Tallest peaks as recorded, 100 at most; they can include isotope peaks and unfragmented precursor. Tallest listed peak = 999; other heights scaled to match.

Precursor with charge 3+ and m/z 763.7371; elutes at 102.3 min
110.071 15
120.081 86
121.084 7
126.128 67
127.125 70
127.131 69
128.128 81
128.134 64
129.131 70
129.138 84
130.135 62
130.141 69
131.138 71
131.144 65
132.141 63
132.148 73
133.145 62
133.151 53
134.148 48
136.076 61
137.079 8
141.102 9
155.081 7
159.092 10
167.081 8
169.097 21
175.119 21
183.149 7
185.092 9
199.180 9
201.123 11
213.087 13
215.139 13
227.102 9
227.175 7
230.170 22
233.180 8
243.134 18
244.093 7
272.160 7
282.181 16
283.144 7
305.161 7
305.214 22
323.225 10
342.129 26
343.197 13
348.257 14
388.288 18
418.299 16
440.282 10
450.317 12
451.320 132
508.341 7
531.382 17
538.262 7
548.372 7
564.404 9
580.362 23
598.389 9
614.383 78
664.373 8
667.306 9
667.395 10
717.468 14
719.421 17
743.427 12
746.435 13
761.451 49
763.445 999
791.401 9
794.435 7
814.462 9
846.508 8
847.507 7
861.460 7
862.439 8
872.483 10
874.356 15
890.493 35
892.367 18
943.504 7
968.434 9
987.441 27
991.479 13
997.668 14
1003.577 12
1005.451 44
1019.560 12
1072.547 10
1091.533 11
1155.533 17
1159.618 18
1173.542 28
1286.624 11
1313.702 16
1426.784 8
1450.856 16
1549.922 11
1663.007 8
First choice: IGDQEFDSLPALLEFYK[TMTpro]
Confidence in the match: 0.99
Other contenders: n/a
Formula: C101[13C]7H162N20[15N]2O32
Error: -0.3 ppm
Cleavages seen: 8 of 16
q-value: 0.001
Fragment assignments:
imm(F): 120.081
imm(F) isotope: 121.084
reporter ion: 126.128
reporter ion: 127.125
reporter ion: 127.131
reporter ion: 128.128
reporter ion: 128.134
reporter ion: 129.131
reporter ion: 129.138
reporter ion: 130.135
reporter ion: 130.141
reporter ion: 131.138
reporter ion: 131.144
reporter ion: 132.141
reporter ion: 132.148
reporter ion: 133.145
reporter ion: 133.151
reporter ion: 134.148
imm(Y): 136.076
imm(Y) isotope: 137.079
int(PA-CO): 141.102
int(PA): 169.097
int(LL-CO): 199.180
int(SL): 201.123
int(LE-CO): 215.139
int(LL): 227.175
int(LE): 243.134
int(DQ): 244.093
int(LPA): 282.181
cleaved tag: 305.214
y1+: 451.320
y2+: 614.383
y3+: 761.451
y4-H2O+: 872.483
b8-H2O+: 874.356
y4+: 890.493
b8+: 892.367
b9-H2O+: 987.441
y5+: 1003.577
b9+: 1005.451
b11-H2O+: 1155.533
b11+: 1173.542
b12+: 1286.624

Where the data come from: Sample from Rattus norvegicus. Conditions of this sample: material: hippocampus; time: young adult (8 weeks old at start); tmt mix: ethanol gavage and water gavage rats; fraction: 24. The digesting enzyme was trypsin. The spectra were recorded on Q Exactive HF.